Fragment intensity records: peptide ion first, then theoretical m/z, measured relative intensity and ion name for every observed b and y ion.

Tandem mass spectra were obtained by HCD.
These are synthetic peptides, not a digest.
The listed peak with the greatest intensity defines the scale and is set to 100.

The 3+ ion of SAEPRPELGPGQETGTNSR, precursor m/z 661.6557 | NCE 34
* 159.076 [42.55] b2+
* 175.119 [8.98] y1+
* 262.151 [7.14] y2+
* 288.119 [7.34] b3+
* 318.159 [1.23] y6++
* 376.194 [6.93] y3+
* 384.188 [1.59] b7++
* 446.710 [1.54] y8++
* 477.242 [10.44] y4+
* 523.747 [22.84] y10++
* 534.263 [52.15] y5+
* 541.273 [6.77] b5+
* 546.278 [2.18] b11++
* 552.257 [5.27] y11++
* 635.311 [90.48] y6+
* 674.828 [1.68] b13++
* 721.847 [1.20] y14++
* 764.353 [69.73] y7+
* 767.368 [37.52] b7+
* 799.898 [4.73] y15++
* 848.424 [100.00] y16++
* 880.452 [25.98] b8+
* 892.412 [19.62] y8+
* 912.945 [16.54] y17++
* 937.474 [85.40] b9+
* 949.433 [37.43] y9+
* 1046.486 [8.30] y10+
* 1091.548 [17.50] b11+
* 1103.508 [5.07] y11+
* 1219.607 [6.14] b12+
* 1348.649 [1.31] b13+
* 1442.687 [3.39] y14+

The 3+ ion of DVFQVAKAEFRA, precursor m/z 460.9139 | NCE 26
* 215.103 [10.99] b2+
* 361.203 [3.28] y6++
* 362.171 [1.11] b3+
* 393.224 [5.75] y3+
* 396.722 [5.17] y7++
* 446.256 [13.89] y8++
* 490.230 [0.65] b4+
* 510.285 [12.82] y9++
* 522.267 [4.11] y4+
* 583.819 [100.00] y10++
* 593.304 [11.29] y5+
* 633.354 [0.71] y11++
* 721.399 [6.65] y6+
* 792.436 [12.25] y7+
* 891.505 [9.43] y8+

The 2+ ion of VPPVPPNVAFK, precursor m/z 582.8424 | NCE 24
* 147.113 [2.59] y1+
* 197.128 [34.11] b2+
* 294.181 [6.23] y2+
* 386.721 [6.54] y7++
* 393.250 [10.43] b4+
* 436.255 [0.79] y8++
* 484.782 [6.98] y9++
* 533.308 [100.00] y10++
* 675.382 [1.10] y6+
* 772.435 [28.76] y7+
* 871.504 [2.09] y8+
* 968.556 [67.29] y9+
* 1065.609 [2.37] y10+